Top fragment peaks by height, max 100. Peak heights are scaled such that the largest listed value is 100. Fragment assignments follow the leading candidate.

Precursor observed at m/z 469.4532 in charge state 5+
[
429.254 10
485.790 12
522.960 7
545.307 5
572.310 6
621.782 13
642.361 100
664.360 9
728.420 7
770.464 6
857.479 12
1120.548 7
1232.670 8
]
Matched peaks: y4 = 545.307; y5 +P = 642.361; y6 +K = 770.464; y7 +S = 857.479; y7++ = 429.254; y8++ +L = 485.790; y11++ +EDL = 664.360; y12++ +K = 728.420; y14+++ +MQ = 572.310; b10-H2O++ = 621.782
What it could be: {"EKEIEMQKEDLLSKPEQIR": "90%"}
Elemental formula: C100H171N27O35S
Mass error: +6.2 ppm
Explained intensity: 89%
Bonds covered: 8 of 18
Measured neutral mass: 2342.230 Da
Stretches of unproven order: E1-E5, M6-Q7, E9-L11, E16-R19

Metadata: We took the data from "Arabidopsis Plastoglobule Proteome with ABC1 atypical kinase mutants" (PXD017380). The sample is from Arabidopsis thaliana. Proteins were digested with trypsin. Which instrument? Q Exactive.